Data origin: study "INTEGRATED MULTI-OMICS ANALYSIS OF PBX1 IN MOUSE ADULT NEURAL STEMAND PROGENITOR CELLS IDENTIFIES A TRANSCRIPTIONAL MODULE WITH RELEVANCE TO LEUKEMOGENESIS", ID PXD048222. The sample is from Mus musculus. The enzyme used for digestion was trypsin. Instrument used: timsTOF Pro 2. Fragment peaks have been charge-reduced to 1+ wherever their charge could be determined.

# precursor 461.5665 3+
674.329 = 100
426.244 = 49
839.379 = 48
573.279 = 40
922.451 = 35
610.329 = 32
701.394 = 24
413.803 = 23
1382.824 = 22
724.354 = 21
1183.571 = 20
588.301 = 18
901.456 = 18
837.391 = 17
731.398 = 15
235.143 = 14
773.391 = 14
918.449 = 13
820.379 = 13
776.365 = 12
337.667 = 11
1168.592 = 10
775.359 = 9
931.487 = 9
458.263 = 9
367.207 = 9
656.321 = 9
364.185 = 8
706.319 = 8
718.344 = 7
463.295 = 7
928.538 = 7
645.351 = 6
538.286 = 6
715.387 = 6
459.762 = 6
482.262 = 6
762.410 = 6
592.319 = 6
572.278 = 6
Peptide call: (pyro)-QKPLSQPC(cam)AGWK
Est. probability: 0.55
Labelled peaks: 572.28 y10 2+ | 718.34 y6 | 762.41 b7 | 922.45 b8